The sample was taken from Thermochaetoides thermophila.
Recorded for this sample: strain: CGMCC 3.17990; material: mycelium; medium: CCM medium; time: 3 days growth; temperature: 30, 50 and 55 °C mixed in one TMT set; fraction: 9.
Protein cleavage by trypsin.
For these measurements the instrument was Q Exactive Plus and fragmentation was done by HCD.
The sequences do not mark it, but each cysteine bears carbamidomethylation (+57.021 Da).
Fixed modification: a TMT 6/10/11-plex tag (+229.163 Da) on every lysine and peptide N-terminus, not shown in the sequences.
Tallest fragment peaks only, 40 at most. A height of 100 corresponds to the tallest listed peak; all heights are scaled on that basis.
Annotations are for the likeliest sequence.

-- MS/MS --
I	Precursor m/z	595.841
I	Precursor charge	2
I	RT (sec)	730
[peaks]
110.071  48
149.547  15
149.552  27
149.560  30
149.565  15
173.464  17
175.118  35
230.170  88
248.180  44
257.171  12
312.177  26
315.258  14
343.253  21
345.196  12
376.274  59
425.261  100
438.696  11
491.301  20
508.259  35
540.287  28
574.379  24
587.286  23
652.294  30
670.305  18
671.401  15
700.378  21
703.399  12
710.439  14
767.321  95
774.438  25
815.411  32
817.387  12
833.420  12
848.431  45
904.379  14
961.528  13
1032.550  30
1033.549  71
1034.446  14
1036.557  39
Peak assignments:
376.27: y1 +K
491.30: y2 +D
848.43: y7
343.25: b1 +I
700.38: b6
815.41: b7 +D
315.26: a1
230.17: whole tag
Leading candidate: IGGAGDDK, 0.30
Neutral mass: 1189.667 Da